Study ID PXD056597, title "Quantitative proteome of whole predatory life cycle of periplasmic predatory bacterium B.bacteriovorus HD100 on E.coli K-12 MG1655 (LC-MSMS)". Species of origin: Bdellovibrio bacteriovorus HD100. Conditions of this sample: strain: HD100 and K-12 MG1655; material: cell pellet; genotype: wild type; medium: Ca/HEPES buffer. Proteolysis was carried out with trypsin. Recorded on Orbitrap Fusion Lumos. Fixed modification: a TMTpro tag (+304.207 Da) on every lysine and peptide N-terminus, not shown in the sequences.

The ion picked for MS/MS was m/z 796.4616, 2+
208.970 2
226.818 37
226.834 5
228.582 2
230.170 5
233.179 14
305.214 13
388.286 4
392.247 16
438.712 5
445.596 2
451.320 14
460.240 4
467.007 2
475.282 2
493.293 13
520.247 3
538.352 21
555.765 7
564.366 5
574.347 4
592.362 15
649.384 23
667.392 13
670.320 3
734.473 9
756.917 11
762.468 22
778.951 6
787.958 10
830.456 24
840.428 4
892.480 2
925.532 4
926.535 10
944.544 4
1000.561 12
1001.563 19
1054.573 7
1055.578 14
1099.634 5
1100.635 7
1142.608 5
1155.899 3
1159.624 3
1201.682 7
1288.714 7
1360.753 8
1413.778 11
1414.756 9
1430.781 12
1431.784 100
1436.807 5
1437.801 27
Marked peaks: y_1 +K 451.320, y_2 +S 538.352, y_3 +E 667.392, y_4 +Y 830.456, y_6 +GI 1000.561, y_7 +V 1099.634, b_1 +S 392.247, b_2 +T 493.293, b_3 +V 592.362, b_4 +G 649.384, b_5 +I 762.468, b_6 +Y 925.532, b_7 +E 1054.573, b_2-H2O 475.282, b_3-H2O 574.347, a_3 564.366, a_5 734.473, intact tag 305.214
Interpretation: STVGIYESK
Conf.: confident
Modified residues: only the fixed ones; Formula: C59[13C]14H120N12[15N]4O22; Monoisotopic mass: 1590.9114 Da; Precursor error: -1.7 ppm; Matched intensity: 37%; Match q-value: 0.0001; Protein match: Trypsin (Bd0629, Q6MQ55); Protein positions: 48-56; Measured neutral mass: 1590.909 Da